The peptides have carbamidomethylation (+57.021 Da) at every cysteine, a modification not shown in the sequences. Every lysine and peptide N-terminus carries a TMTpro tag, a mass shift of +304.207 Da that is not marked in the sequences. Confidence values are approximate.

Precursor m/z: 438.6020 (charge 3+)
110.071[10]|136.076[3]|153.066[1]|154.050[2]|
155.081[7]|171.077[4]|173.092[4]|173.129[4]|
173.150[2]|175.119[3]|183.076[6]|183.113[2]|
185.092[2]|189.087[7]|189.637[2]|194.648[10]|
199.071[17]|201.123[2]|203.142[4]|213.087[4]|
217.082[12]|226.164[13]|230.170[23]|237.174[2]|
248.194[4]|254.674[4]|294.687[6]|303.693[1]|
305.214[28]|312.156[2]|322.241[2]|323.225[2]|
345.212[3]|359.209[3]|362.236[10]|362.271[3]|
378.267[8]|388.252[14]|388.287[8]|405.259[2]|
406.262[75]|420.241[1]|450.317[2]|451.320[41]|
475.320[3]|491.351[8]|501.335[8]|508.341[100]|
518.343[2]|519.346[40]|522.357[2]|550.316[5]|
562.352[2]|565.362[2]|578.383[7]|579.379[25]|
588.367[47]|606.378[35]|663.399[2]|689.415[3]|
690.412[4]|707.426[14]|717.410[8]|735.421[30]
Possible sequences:
  TLSEAGK, probability 0.99
Calculated mass: 1312.7848 Da | Precursor mass error: -0.4 ppm | Matched intensity: 76% | Cleavages seen: 6 of 6 | Neutral mass: 1312.784 Da | Order not fixed by the main ion series: none
Fragment assignments:
  508.341 y(2)
  406.262 b(1)
  588.367 b(3)-H2O
  451.320 y(1)
  519.346 b(2)
  606.378 b(3)
  735.421 b(4)
  305.214 cleaved tag
  579.379 y(3)
  199.071 SE-H2O internal
  707.426 a(4)
  226.164 y(1) 2+
  217.082 SE internal
  501.335 b(2)-H2O
  378.267 a(1)
  491.351 a(2)
  717.410 b(4)-H2O
  578.383 a(3)
  189.087 SE-CO internal
  254.674 y(2) 2+
  690.412 y(4)-H2O
  173.129 LS-CO internal
  201.123 LS internal
  183.113 LS-H2O internal
  562.352 y(3)-NH3

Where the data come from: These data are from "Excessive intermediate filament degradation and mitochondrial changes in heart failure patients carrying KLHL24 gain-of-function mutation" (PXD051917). Organism of origin: Homo sapiens. The protease used was trypsin. These are HCD spectra acquired on Orbitrap Exploris 480.